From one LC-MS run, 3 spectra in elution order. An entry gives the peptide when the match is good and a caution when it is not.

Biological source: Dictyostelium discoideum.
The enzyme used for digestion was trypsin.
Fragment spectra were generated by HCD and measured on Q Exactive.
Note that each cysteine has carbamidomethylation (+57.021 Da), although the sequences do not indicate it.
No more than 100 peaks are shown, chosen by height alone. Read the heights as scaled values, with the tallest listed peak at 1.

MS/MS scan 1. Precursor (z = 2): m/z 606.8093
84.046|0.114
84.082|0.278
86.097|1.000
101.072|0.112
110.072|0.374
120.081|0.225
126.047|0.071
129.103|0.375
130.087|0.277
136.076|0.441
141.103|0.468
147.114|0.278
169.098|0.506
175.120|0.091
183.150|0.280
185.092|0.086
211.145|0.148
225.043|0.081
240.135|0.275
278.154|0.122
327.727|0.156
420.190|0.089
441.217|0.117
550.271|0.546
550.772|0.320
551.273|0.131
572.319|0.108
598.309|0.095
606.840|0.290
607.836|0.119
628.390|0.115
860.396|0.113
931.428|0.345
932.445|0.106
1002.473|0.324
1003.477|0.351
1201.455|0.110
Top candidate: unidentified

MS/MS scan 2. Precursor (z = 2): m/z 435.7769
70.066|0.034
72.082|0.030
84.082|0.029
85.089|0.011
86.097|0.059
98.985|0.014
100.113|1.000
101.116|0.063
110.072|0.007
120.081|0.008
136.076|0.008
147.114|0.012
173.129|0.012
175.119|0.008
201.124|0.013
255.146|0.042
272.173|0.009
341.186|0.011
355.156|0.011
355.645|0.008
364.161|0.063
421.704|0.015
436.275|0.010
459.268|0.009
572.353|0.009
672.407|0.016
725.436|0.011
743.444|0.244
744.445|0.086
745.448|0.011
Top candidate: no peptide assigned

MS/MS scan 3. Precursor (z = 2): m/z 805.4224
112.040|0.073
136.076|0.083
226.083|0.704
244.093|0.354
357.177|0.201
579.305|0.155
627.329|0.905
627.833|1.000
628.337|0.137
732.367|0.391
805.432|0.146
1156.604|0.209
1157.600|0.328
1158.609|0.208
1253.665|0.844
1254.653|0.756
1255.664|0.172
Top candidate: (ac)-SNLPPIVDNEKEGR
Estimated confidence: strong
Labelled peaks: 226.08 is b2-H2O, 244.09 is b2, 357.18 is b3, 627.33 is y11++, 627.83 is y11++ iso1, 628.34 is y11++ iso2, 732.37 is y6, 1156.60 is y10, 1253.67 is y11